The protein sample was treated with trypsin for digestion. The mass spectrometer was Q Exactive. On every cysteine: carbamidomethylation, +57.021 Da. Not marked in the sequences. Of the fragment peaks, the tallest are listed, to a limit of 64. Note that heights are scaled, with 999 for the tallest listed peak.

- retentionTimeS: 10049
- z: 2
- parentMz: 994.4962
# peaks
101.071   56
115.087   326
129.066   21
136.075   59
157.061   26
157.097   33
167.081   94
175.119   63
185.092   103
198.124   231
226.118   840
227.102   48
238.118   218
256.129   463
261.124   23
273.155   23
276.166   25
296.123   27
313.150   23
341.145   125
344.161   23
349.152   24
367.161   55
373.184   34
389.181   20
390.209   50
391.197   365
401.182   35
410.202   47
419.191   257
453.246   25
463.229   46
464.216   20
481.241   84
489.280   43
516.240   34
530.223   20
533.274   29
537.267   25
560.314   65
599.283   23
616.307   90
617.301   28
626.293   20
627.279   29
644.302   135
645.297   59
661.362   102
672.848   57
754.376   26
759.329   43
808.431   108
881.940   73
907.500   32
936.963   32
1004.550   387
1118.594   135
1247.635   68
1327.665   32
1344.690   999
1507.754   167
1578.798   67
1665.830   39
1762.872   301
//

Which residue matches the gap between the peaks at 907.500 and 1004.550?
For a gap of 97.050, the match is proline (P), with residue mass 97.053.

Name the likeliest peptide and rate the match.
PQPSAYPENPVFTAVNTR
P(correct): 99%

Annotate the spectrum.
y(1) = 175.119 | y(2) = 276.166 | y(3) = 390.209 | y(4) = 489.280 | y(5) = 560.314 | y(6) = 661.362 | y(7) = 808.431 | y(8) = 907.500 | y(9) = 1004.550 | y(10) = 1118.594 | y(11) = 1247.635 | y(12) = 1344.690 | y(12)++ = 672.848 | y(13) = 1507.754 | y(13)++ = 754.376 | y(14) = 1578.798 | y(15) = 1665.830 | y(16) = 1762.872 | y(16)++ = 881.940 | b(2) = 226.118 | b(4) = 410.202 | b(5) = 481.241 | b(6) = 644.302 | y(3)-NH3 = 373.184 | y(12)-NH3 = 1327.665 | y(17)-H2O++ = 936.963 | b(5)-H2O = 463.229 | b(5)-NH3 = 464.216 | b(6)-H2O = 626.293 | b(6)-NH3 = 627.279 | a(2) = 198.124 | a(5) = 453.246 | a(6) = 616.307 | int. PS-CO = 157.097 | int. PS-H2O = 167.081 | int. PS = 185.092 | int. PE = 227.102 | int. PSA-H2O = 238.118 | int. PSA = 256.129 | int. YP = 261.124 | int. QPS = 313.150 | int. PEN = 341.145 | int. PSAY = 419.191 | int. PENPV = 537.267 | Q immonium = 101.071 | Y immonium = 136.075

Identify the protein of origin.
ABC transporter, quaternary amine uptake transporter family, substrate-binding protein (L490_3215, A0ABR4R9R4), residues 249 to 266.